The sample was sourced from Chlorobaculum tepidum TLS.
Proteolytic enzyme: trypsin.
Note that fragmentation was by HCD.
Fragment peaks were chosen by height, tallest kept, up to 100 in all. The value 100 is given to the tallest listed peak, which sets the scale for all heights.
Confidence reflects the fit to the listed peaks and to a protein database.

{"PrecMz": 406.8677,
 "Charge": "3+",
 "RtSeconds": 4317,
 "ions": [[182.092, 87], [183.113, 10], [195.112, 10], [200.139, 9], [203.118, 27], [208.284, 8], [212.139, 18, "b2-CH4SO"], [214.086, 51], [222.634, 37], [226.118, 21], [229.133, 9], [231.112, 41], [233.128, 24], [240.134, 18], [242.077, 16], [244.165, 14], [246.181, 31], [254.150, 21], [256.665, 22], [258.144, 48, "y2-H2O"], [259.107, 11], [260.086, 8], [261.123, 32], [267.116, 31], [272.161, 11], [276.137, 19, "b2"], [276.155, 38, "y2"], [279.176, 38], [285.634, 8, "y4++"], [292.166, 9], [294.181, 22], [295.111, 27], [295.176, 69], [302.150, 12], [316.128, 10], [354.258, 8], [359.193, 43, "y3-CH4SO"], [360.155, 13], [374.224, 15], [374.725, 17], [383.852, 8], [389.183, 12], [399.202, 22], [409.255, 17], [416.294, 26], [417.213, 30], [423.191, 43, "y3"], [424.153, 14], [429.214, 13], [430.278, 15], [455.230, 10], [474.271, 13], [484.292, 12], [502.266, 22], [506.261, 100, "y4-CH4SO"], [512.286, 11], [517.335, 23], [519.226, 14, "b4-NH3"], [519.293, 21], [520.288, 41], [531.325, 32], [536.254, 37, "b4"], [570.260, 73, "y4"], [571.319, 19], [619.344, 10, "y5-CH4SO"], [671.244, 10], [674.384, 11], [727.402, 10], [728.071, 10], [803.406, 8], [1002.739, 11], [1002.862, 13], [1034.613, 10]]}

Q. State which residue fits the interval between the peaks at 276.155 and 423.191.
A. They sit 147.036 apart, and that matches methionine (M) with oxidation (residue mass 147.035).

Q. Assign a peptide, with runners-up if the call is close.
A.
#1 M(ox)KPYIFM(ox)EK 99%

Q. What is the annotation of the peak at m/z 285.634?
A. The identity of the m/z 285.634 peak is y4++: the last 4 residues (FMEK), charge 2+.